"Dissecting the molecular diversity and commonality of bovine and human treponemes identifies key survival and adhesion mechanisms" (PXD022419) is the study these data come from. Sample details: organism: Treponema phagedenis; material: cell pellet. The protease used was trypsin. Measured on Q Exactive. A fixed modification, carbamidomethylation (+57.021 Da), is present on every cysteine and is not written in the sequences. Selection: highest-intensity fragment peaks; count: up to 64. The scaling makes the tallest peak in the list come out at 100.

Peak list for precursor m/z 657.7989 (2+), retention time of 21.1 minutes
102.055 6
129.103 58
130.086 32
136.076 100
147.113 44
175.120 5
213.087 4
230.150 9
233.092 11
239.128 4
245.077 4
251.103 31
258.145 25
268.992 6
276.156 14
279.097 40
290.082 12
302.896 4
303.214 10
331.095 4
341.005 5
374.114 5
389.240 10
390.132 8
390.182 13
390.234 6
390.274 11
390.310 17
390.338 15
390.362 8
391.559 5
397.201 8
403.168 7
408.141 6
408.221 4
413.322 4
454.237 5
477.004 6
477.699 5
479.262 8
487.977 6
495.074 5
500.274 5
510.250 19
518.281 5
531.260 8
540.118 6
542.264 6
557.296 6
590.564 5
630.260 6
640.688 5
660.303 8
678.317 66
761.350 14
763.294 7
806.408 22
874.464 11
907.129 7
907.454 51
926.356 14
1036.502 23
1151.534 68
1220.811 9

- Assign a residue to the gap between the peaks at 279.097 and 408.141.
  It works out to 129.044, which fits glutamate (E) (residue mass 129.043).

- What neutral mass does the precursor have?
  Using (m/z − 1.00728) × 2, the mass is 1313.583 Da.

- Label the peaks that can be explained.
  147.113,y1
276.156,y2
389.240,y3
518.281,y4
678.317,y5
806.408,y6
907.454,y7
454.237,y7 2+
1036.502,y8
1151.534,y9
279.097,b2
408.141,b3
926.356,b7
129.103,y1-H2O
130.086,y1-NH3
258.145,y2-H2O
500.274,y4-H2O
660.303,y5-H2O
390.132,b3-H2O
251.103,a2
230.150,internal-TK
245.077,internal-DE
290.082,internal-CE
390.182,internal-TKC
403.168,internal-CEI
531.260,internal-KCEI
102.055,immonium E
136.076,immonium Y

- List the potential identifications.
  YDETKCEIEK [secure, 99%]

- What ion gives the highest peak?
  Identity of m/z 136.076: immonium Y - the immonium ion of tyrosine.

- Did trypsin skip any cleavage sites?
  The number of missed sites is 1: after K5.

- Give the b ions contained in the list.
  b2, b3 and b7.

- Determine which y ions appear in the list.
  y1, y2, y3, y4, y5, y6, y7, y8 and y9.